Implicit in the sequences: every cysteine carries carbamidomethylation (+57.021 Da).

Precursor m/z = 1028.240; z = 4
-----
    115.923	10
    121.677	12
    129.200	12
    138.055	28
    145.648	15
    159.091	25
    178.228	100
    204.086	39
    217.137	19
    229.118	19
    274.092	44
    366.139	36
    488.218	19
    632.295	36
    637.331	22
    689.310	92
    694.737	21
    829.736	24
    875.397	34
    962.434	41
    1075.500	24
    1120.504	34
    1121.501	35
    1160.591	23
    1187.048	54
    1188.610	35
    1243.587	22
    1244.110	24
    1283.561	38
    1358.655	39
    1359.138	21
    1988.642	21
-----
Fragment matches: 632.295 is y6, 689.310 is y7 +G, 875.397 is y8 +W, 962.434 is y9 +S, 1120.504 is y11 +SA, 1283.561 is y12 +Y, 488.218 is b4, 1187.048 is b21++, 1243.587 is b22++ +L, 217.137 is a2, 229.118 is internal-LD, 159.091 is imm(W), 1121.501 is y11 isotope
ID: MLDQPFMTDIIEASSISHMPQLIDIYSASWGPTDN(deam)GK [80%]

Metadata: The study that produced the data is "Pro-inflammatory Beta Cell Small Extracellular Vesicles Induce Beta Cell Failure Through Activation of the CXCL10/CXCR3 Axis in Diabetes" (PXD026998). Source species: Mus musculus. Experimental condition: strain: MIN6; material: small extracellular vesicles from beta cells; treatment: pro-inflammatory cytokines. The digesting enzyme was trypsin. Note that the data were acquired on Orbitrap Fusion Lumos with HCD fragmentation.